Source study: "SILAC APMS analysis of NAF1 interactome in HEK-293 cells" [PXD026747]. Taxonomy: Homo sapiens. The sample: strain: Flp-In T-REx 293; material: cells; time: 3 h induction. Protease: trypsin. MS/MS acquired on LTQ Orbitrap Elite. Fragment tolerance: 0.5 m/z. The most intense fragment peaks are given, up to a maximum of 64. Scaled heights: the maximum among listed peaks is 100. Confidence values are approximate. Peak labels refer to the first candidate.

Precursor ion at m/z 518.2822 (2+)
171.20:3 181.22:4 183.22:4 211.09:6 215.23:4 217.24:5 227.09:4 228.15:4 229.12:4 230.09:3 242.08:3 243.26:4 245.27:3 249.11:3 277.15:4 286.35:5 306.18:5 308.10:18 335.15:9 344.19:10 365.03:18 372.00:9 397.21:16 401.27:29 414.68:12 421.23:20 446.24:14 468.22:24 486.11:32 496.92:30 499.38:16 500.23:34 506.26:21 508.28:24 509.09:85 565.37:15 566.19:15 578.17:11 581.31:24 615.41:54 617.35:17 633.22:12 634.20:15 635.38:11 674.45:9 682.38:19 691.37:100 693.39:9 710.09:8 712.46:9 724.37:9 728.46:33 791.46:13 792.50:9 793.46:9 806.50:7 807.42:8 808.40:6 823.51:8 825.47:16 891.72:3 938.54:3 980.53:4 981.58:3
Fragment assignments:
y1+: 181.22
y2+: 344.19
y3+: 401.27
y5+: 615.41
y6+: 728.46
y6++: 365.03
y7++: 446.24
b3+: 308.10
b4+: 421.23
b6-H2O+: 617.35
b7-H2O+: 674.45
prec-H2O++: 509.09
Matches:
1) SGYITIGYR(+6), confident, 99%
PTMs: a heavy SILAC label on R9 | Share of listed intensity explained: 33% | Backbone bonds with an ion: 6 of 8 | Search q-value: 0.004 | Protein match: BTB/POZ domain-containing protein KCTD12 (KCTD12, Q96CX2) | Organism: Homo sapiens | Neutral mass: 1034.550 Da